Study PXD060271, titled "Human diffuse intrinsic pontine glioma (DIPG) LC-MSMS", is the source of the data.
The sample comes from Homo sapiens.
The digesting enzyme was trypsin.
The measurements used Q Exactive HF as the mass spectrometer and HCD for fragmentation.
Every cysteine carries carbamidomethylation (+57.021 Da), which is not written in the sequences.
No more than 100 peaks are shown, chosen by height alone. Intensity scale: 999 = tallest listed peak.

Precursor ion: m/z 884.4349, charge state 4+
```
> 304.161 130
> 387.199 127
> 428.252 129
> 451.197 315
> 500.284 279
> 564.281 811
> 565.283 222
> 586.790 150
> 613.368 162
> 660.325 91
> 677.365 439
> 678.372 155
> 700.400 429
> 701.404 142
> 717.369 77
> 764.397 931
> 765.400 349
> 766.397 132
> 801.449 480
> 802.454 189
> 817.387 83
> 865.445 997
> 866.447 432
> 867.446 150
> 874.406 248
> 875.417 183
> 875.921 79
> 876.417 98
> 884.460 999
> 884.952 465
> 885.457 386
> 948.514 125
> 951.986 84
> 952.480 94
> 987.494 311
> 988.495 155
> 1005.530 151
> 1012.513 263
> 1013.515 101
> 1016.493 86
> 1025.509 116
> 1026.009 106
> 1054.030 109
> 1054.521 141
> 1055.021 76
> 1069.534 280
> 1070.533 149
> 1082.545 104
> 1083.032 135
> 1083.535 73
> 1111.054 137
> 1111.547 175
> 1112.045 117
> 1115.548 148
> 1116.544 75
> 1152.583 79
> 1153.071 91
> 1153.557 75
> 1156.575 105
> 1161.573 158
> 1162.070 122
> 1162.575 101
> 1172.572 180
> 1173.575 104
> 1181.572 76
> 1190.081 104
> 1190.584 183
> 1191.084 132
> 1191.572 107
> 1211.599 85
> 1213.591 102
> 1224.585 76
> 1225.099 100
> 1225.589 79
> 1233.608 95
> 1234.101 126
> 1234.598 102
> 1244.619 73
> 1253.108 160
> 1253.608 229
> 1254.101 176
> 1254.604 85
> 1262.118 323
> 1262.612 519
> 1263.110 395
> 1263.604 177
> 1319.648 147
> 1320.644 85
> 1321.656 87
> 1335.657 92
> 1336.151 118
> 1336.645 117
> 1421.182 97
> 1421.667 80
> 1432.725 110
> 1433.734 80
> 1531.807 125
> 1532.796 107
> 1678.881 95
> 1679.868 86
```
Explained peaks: none made
Best match: unidentified
Precursor neutral mass: 3533.710 Da